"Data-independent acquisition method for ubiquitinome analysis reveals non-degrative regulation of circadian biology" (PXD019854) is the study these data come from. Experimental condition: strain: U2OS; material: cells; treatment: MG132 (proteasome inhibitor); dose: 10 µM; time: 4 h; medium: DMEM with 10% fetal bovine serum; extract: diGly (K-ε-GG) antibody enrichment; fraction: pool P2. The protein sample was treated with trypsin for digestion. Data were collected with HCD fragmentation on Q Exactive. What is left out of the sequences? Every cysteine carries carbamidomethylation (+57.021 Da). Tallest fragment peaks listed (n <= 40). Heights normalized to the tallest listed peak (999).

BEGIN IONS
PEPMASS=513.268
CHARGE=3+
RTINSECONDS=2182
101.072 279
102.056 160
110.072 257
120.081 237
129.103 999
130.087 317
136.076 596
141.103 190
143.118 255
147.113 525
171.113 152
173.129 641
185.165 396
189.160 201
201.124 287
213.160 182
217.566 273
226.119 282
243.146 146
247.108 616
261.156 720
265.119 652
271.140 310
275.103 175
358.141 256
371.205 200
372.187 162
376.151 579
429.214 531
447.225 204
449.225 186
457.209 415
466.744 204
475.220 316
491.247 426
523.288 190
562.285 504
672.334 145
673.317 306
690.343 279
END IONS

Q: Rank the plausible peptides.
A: EYTVLK(+114.04)QATENK [very strong, 99%]

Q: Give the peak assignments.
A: y1-H2O = 129.103 | y2 = 261.156 | a2 = 265.119 | int. TV-CO = 173.129 | imm(Y) = 136.076 | b3-H2O = 376.151 | y1 = 147.113 | y5 = 562.285 | y4 = 491.247 | int. VL-CO = 185.165 | y1-NH3 = 130.087 | b4-H2O = 475.220 | y6-NH3 = 673.317 | int. TV = 201.124 | imm(Q) = 101.072 | y6 = 690.343 | y7(2+) = 466.744 | int. K(+114.04)Q = 371.205 | y8(2+) = 523.288 | int. VL = 213.160 | b2-H2O = 275.103 | y3-H2O = 372.187 | a1 = 102.056 | y2-H2O = 243.146 | y6-H2O = 672.334

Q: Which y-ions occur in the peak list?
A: y1, y2, y4, y5, y6, y7 and y8.